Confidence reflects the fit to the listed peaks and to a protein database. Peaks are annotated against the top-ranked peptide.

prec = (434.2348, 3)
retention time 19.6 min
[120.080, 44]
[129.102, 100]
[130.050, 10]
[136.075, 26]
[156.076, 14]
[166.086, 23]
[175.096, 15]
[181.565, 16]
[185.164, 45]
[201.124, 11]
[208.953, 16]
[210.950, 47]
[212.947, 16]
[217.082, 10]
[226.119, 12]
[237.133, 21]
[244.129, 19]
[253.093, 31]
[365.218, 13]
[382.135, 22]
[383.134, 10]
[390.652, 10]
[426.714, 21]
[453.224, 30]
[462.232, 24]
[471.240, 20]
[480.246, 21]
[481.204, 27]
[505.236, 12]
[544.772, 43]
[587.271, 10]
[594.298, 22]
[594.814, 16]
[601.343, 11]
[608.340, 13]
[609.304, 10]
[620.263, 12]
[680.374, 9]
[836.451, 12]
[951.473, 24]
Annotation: 166.086 [y1], 365.218 [y3], 480.246 [y4], 608.340 [y5], 836.451 [y7], 951.473 [y8], 544.772 [y9(2+)], 462.232 [y4-H2O], 185.164 [a2], 382.135 [internal HDE], 481.204 [internal VHDE], 120.080 [F immonium]
Best candidate: IVHDEVKDKAF 99%
Molecular formula: C59H93N15O18
Theoretical neutral mass: 1299.6823 Da
Mass error: +0.2 ppm
Intensity explained: 36%
Bond coverage: 7 of 10
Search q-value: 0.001
Neutral mass: 1299.683 Da

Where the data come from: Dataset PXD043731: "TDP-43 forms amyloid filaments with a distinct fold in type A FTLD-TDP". The sample comes from Homo sapiens. Proteolysis: chymotrypsin. For these measurements the instrument was Orbitrap Eclipse and fragmentation was done by HCD.